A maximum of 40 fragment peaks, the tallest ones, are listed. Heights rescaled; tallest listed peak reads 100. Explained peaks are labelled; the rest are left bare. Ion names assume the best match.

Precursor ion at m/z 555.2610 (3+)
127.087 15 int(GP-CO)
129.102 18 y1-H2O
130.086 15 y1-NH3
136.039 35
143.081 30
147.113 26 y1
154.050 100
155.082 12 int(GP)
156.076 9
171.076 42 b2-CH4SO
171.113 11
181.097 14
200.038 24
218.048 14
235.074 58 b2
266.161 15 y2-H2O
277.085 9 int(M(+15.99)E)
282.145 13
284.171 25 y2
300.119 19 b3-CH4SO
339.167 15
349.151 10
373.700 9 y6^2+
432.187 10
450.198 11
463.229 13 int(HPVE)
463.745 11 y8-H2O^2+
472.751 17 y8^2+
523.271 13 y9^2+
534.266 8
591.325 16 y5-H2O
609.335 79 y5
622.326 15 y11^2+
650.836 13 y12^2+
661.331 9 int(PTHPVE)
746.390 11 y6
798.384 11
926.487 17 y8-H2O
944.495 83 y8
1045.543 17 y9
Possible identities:
- SM(+15.99)EGPTTPTHPVEHK (0.99)
Molecular formula: C70H110N20O25S | Calculated mass: 1662.7672 Da | Bond coverage: 9 of 14 | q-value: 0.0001 | From protein: NPH3 domain-containing protein (Mp_5g17270, A0AAF6BJA3) | Position in protein: 985-999 | Stretches of unproven order: S1-M2, P5-T6, P8-T9, P11-E13

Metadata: Sample organism: Marchantia polymorpha. Digestion of the proteins employed trypsin. Instrument = Orbitrap Exploris 480; fragmentation = HCD.